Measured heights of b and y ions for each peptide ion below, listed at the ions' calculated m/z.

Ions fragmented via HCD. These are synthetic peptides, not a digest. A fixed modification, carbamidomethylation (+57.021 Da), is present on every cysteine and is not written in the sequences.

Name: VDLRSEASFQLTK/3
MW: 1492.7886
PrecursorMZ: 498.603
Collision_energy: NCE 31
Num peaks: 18
147.113 10 y1
215.103 9 b2
248.160 14 y2
318.689 2 y5++
350.685 2 b6++
361.245 10 y3
489.303 9 y4
583.812 4 y10++
636.372 11 y5
640.354 60 y11++
697.867 100 y12++
700.362 8 b6
723.404 13 y6
771.400 5 b7
794.441 5 y7
858.432 5 b8
1005.500 1 b9
1010.515 2 y9

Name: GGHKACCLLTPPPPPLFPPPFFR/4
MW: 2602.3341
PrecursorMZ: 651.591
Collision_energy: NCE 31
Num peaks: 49
175.119 7 y1
252.109 2 b3
283.658 4 y4++
322.187 1 y2
332.184 29 y5++
366.844 3 b10+++
380.204 2 b4
380.711 53 y6++
399.195 15 b11+++
431.546 24 b12+++
442.697 7 b8++
451.241 2 b5
454.245 5 y7++
463.897 13 b13+++
469.256 2 y3
496.248 16 b14+++
499.239 10 b9++
528.599 2 b15+++
549.763 65 b10++
566.309 22 y4
598.289 29 b11++
607.840 13 y10++
611.272 1 b6
646.816 19 b12++
656.366 11 y11++
663.361 45 y5
695.342 16 b13++
704.892 6 y12++
743.868 7 b14++
753.419 5 y13++
760.414 100 y6
771.302 1 b7
792.395 5 b15++
810.415 2 b22+++
830.438 3 y21+++
848.937 9 b16++
849.445 9 y22+++
884.387 2 b8
907.482 21 y7
922.471 3 b17++
997.471 4 b9
1019.524 2 b19++
1020.567 7 y8
1098.518 14 b10
1117.619 23 y9
1195.571 3 b11
1214.672 8 y10
1311.725 3 y11
1389.677 2 b13

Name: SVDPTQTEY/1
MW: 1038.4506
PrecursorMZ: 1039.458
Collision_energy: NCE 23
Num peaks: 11
302.135 2 b3
399.187 3 b4
412.171 1 y3
500.235 6 b5
540.230 18 y4
628.294 48 b6
641.278 3 y5
729.341 48 b7
738.330 100 y6
853.357 38 y7
858.384 47 b8

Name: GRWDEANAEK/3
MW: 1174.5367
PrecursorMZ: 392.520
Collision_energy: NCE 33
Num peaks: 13
147.113 67 y1
214.130 25 b2
258.122 3 b4++
276.155 17 y2
347.193 32 y3
400.209 10 b3
461.235 37 y4
515.236 100 b4
532.273 22 y5
644.279 54 b5
661.315 5 y6
715.316 7 b6
829.359 2 b7

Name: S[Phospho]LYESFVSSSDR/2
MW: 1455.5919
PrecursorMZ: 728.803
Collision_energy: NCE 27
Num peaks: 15
175.119 6 y1
281.090 11 b2
290.146 2 y2
377.178 7 y3
399.193 2 y7++
444.153 31 b3
464.210 16 y4
551.242 63 y5
573.196 7 b4
588.762 8 y10++
650.310 44 y6
797.379 36 y7
884.411 88 y8
1013.453 100 y9
1176.517 27 y10

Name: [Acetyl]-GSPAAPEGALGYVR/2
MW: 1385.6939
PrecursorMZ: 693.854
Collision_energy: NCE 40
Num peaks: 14
175.119 44 y1
187.071 6 b2
274.187 3 y2
284.124 54 b3
355.161 50 b4
437.251 3 y3
494.272 7 y4
607.356 8 y5
678.393 6 y6
735.415 30 y7
864.457 17 y8
961.510 100 y9
1032.547 18 y10
1103.584 8 y11

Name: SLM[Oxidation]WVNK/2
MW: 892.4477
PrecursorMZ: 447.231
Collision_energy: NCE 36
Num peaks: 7
147.113 27 y1
201.123 34 b2
261.156 100 y2
348.159 16 b3
360.224 42 y3
546.303 29 y4
693.339 23 y5

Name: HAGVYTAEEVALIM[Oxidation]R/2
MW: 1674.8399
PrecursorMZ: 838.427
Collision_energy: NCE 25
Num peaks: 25
175.119 4 y1
209.103 100 b2
266.125 13 b3
322.154 7 y2
365.193 58 b4
435.238 7 y3
528.257 25 b5
529.251 6 b10++
548.323 5 y4
619.360 12 y5
629.304 6 b6
700.341 9 b7
718.428 10 y6
847.471 10 y7
958.427 8 b9
976.513 18 y8
1047.550 16 y9
1057.495 9 b10
1128.532 4 b11
1148.598 28 y10
1241.616 13 b12
1311.661 58 y11
1410.730 7 y12
1467.751 70 y13
1538.788 18 y14

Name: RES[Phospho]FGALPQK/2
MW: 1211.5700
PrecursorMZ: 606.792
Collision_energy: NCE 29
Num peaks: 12
147.113 19 y1
275.171 6 y2
286.151 7 b2
372.224 100 y3
453.149 3 b3
485.308 9 y4
657.239 5 b5
728.276 26 b6
760.435 10 y7
841.360 89 b7
927.434 3 y8
1066.472 13 b9

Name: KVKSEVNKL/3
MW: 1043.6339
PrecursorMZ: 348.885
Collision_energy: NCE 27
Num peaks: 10
132.102 68 y1
228.171 32 b2
260.197 52 y2
374.240 56 y3
393.229 12 b7++
409.243 32 y7++
458.777 60 y8++
473.308 44 y4
689.383 100 y6
785.452 20 b7

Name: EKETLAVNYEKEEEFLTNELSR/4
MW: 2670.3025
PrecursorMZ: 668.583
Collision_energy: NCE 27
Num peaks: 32
175.119 6 y1
258.145 3 b2
262.151 15 y2
309.664 4 y5++
360.188 15 y6++
375.235 28 y3
386.216 1 b7++
387.187 6 b3
416.730 6 y7++
488.235 3 b4
490.264 1 y8++
504.278 25 y4
618.321 67 y5
672.356 14 b6
685.337 11 b17+++
717.859 1 b12++
719.368 100 y6
747.875 3 y12++
771.425 14 b7
782.380 9 b13++
812.397 3 y13++
832.452 17 y7
846.902 55 b14++
885.468 9 b8
893.928 9 y14++
920.436 53 b15++
950.950 13 y15++
976.978 13 b16++
979.521 4 y8
1027.502 5 b17++
1048.531 3 b9
1177.573 5 b10

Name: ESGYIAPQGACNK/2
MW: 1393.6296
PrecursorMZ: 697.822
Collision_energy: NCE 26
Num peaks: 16
147.113 3 y1
217.082 5 b2
261.156 4 y2
274.103 13 b3
387.682 8 y7++
421.186 9 y3
423.200 4 y8++
437.167 29 b4
549.245 12 y5
550.251 24 b5
621.288 12 b6
677.304 3 y6
774.356 99 y7
845.393 64 y8
846.399 100 b8
958.477 17 y9

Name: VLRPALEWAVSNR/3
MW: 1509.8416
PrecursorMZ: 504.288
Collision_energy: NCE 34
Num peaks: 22
159.092 76 imm(W)
175.119 20 y1
213.160 3 b2
238.135 2 y4++
289.162 5 y2
325.721 2 b6++
369.261 12 b3
376.194 55 y3
390.242 3 b7++
475.262 80 y4
483.282 5 b8++
518.801 7 b9++
537.351 24 b5
546.299 83 y5
649.852 4 y11++
650.435 34 b6
706.394 2 y12++
732.379 33 y6
779.477 100 b7
861.421 5 y7
965.557 13 b8
1036.594 8 b9